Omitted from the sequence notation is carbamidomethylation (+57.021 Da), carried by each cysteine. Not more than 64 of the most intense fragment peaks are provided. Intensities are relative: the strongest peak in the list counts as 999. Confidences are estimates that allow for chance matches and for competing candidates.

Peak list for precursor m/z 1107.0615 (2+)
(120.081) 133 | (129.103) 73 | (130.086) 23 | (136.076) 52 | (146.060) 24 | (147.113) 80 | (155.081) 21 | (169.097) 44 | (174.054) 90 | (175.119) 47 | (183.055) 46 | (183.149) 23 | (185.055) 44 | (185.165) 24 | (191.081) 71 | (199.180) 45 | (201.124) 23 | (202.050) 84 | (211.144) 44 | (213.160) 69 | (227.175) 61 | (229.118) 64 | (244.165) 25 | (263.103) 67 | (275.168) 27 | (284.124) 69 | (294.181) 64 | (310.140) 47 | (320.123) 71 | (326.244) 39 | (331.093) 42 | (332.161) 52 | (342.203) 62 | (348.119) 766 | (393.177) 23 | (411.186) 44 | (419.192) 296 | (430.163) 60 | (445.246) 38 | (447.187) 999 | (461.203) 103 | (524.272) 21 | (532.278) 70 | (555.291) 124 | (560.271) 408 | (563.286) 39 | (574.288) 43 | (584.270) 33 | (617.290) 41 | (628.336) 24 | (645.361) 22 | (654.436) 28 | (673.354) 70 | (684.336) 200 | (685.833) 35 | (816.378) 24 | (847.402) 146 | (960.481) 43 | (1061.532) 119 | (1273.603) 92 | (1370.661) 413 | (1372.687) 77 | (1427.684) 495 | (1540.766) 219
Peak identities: {"y1": 147.113, "y2": 294.181, "y5": 555.291, "y6": 684.336, "y7": 847.402, "y8": 960.481, "y9": 1061.532, "y11": 1273.603, "y12": 1370.661, "y12^2+": 685.833, "y13": 1427.684, "y14": 1540.766, "b2": 348.119, "b3": 447.187, "b4": 560.271, "b5": 673.354, "y1-18": 129.103, "y1-17": 130.086, "a1": 191.081, "a2": 320.123, "a3": 419.192, "a4": 532.278, "a5": 645.361, "GP internal": 155.081, "VL-28 internal": 185.165, "LI-28 internal": 199.180, "EV-28 internal": 201.124, "VL internal": 213.160, "LI internal": 227.175, "EV internal": 229.118, "PPD internal": 310.140, "VLI internal": 326.244, "EVL internal": 342.203, "PPDT internal": 411.186, "PPDTL internal": 524.272, "immonium F": 120.081, "immonium Y": 136.076}
Peptide matches:
- W(+31.99)EVLIIGPPDTLYEGGFFK | very likely, 90%
Elemental formula: C107H153N21O30 | Precursor mass error: -0.4 ppm | Intensity explained: 82% | Bonds covered: 14 of 18 | Neutral mass: 2212.108 Da | Residues the ladder does not order: W1-E2, P9-D10, G15-F17

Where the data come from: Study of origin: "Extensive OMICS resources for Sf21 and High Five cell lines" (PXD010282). The study covers Spodoptera frugiperda and Trichoplusia ni. Conditions of this sample: strain: Sf21; material: cells; extract: tryptic peptides, high pH reversed-phase prefractionated; method: MaxQuant Andromeda peak list, HCD FTMS. The peptides result from digestion with trypsin. Multiply charged fragments may be listed at their singly charged m/z, since the data were charge-deconvoluted.